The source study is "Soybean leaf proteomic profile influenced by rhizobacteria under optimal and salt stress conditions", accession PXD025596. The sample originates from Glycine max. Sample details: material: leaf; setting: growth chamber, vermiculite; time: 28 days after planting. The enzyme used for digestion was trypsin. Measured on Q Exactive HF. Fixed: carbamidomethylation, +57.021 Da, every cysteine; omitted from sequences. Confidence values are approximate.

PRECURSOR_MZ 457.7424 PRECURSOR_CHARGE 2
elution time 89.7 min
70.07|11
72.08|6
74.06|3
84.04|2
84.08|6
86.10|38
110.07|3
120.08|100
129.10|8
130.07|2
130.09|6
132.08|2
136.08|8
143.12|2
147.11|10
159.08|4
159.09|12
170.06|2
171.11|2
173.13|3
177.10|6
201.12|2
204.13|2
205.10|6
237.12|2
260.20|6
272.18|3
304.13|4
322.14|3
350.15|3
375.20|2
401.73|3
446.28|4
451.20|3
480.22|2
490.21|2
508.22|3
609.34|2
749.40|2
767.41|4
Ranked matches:
* FGTYWIK | 99%
PTMs: none | Theoretical neutral mass: 913.4698 Da | Error: +0.5 ppm | Matched intensity: 83% | Cleavages seen: 6 of 6 | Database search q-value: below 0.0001 | Observed mass: 913.470 Da | Order not fixed by the main ion series: none
What each peak is:
147.11,y1
260.20,y2
446.28,y3
609.34,y4
767.41,y6
205.10,b2
129.10,y1-H2O
130.09,y1-NH3
749.40,y6-H2O
375.20,y6-H2O++
451.20,b4-H2O
177.10,a2
159.08,GT internal
304.13,GTY-H2O internal
322.14,GTY internal
350.15,YW internal
508.22,GTYW internal
74.06,imm(T)
84.08,imm(K-NH3)
86.10,imm(L/I)
120.08,imm(F)
136.08,imm(Y)
159.09,imm(W)